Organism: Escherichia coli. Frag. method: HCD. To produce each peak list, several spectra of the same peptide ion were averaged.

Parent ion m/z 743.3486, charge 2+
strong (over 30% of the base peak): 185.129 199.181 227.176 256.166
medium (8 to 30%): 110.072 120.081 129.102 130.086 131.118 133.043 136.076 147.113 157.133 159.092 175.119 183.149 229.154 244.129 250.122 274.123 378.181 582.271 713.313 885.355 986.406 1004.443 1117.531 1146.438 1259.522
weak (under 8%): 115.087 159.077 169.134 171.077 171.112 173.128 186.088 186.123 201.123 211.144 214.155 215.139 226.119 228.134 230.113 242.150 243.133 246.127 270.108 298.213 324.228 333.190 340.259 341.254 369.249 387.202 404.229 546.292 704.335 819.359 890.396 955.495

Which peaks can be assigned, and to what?
a2 at 199.18 | b2 at 227.18 | y10 at 986.41 | y1-H2O at 129.10 | y11 at 1146.44 | y9 at 885.36 | Imm-F at 120.08 | y7 at 713.31 | y4 at 378.18 | y12 at 1259.52 | y1 at 147.11 | y6 at 582.27 | int LC[Carbamidomethyl] at 274.12 | y2 at 250.12 | Imm-C(cam) at 133.04 | y1-NH3 at 130.09 | int LC[Carbamidomethyl]-CO at 246.13 | b3 at 340.26 | int TG at 159.08 | int ILC[Carbamidomethyl] at 387.20

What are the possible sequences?
  IILC[Carbamidomethyl]TGDMGFGACK (almost certain, 99%)

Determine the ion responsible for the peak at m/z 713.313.
The peak at m/z 713.313 is the ion y7, which here means the last 7 residues (MGFGACK), charge 1+.

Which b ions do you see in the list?
b2 and b3.

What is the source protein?
Serine--tRNA ligase (serS, P0A8L1), residues 326 to 339.

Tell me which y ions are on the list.
y1, y2, y4, y6, y7, y9, y10, y11 and y12.